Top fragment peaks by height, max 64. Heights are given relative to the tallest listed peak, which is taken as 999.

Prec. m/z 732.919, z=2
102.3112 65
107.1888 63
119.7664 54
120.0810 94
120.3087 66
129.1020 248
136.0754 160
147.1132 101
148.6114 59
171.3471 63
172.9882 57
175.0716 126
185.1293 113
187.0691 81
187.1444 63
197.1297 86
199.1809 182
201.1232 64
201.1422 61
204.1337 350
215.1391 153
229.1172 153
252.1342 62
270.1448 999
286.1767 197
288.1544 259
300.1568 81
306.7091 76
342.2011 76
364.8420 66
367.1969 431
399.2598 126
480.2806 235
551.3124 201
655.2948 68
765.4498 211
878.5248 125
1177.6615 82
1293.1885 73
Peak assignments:
270.14	b3-H2O
367.20	y3
204.13	y2
288.15	b3
129.10	y1-H2O
480.28	y4
765.45	y7
551.31	y5
286.18	AIT internal
136.08	imm Y
215.14	IT internal
229.12	LD internal
175.07	b2
399.26	AITL internal
878.52	y8
185.13	AI internal
147.11	y1
197.13	IT-H2O internal
1177.66	y11
187.07	DA internal
300.16	LDA internal
342.20	ILD internal
201.12	SI internal
187.14	IT-CO internal
Candidate: SSILDAITLALYGK
How sure: very high
Elemental formula: C67H113N15O21; Calculated monoisotopic mass: 1463.8235 Da; Cleavages seen: 9 of 13; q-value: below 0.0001; Protein: Nuclease SbcCD subunit C (BG04_2934, A0A0B6ALL3)

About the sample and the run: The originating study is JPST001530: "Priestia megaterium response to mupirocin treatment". The sample comes from Priestia megaterium NBRC 15308 = ATCC 14581. The sample: strain: NBRC 15308 (ATCC 14581). Proteolysis was carried out with trypsin. The instrument in this experiment was Q Exactive.